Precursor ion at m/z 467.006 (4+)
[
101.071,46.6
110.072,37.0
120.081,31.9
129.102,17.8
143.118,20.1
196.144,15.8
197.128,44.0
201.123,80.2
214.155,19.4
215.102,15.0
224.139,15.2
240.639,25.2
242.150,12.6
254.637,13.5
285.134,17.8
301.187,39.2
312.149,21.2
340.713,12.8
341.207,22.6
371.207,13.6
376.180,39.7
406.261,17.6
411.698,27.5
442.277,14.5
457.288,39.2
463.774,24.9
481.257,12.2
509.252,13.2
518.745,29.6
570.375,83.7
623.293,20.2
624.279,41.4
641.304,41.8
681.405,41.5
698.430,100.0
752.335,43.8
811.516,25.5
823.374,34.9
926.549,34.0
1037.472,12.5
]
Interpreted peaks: 301.187 (y3 +PGK) | 457.288 (y4 +R) | 570.375 (y5 +I) | 698.430 (y6 +Q) | 811.516 (y7 +I) | 406.261 (y7^2+) | 926.549 (y8 +D) | 463.774 (y8^2+) | 242.150 (b2 +QL) | 641.304 (b5 +FHD) | 129.102 (y1-H2O) | 681.405 (y6-NH3) | 341.207 (y6-NH3^2+) | 224.139 (b2-H2O) | 371.207 (b3-H2O) | 509.252 (b4-NH3) | 254.637 (b4-H2O^2+) | 623.293 (b5-H2O) | 624.279 (b5-NH3) | 312.149 (b5-H2O^2+) | 752.335 (b6-NH3) | 376.180 (b6-H2O^2+) | 823.374 (b7-NH3) | 411.698 (b7-H2O^2+) | 1037.472 (b9-NH3) | 518.745 (b9-H2O^2+) | 101.071 (a1) | 214.155 (a2) | 215.102 (internal VD) | 285.134 (internal FH) | 110.072 (H immonium) | 120.081 (F immonium)
Suggested sequence: QLFHDQAVDIQIRPGK (prob. 0.99)
Share of listed intensity explained: 82%; Bond coverage: 8 of 15; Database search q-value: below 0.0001; Source protein: GH03795p (Dmel\CG18178, Q9VT38); Residues whose order the peaks leave open: Q1-L2, F3-D5, Q6-V8, P14-K16

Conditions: Sample from Drosophila melanogaster. Digested with trypsin. Measured on Q Exactive (HCD).